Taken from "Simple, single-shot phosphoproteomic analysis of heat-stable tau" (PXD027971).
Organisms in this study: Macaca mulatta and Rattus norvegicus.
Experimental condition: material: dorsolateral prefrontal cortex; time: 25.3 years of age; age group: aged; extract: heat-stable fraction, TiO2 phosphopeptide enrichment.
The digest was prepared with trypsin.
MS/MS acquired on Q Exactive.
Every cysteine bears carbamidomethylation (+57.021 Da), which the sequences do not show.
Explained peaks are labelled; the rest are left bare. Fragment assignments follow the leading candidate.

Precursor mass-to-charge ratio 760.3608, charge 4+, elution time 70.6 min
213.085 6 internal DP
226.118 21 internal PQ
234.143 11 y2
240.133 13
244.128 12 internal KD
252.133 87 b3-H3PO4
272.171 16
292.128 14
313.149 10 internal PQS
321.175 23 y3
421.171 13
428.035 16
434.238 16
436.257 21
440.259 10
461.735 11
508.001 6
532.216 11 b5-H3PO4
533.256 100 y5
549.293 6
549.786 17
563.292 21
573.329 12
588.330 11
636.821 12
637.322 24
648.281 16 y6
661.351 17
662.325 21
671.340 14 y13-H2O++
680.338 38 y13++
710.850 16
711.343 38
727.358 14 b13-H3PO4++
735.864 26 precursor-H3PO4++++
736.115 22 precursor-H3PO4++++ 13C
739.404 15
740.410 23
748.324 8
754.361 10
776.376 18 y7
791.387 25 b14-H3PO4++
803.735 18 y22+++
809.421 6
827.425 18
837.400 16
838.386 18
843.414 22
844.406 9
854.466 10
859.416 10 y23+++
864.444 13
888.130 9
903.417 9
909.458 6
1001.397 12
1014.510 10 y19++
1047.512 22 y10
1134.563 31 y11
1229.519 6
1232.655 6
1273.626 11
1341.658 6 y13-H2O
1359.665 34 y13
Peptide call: T[+79.9663]PALS[+79.9663]PQRPLTTQQPQSGTLKDPDSSK (confidence 0.98)
Modified residues: phosphorylation on T1 and phosphorylation on S5 | Precursor mass error: -0.6 ppm | Explained intensity: 51% | Bond coverage: 11 of 26 | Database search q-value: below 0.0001 | Observed mass: 3037.414 Da | Order not shown by the fragments: T1-L4, P6-R8, P9-Q14, P15-Q16, G18-L20, P23-D24, S26-K27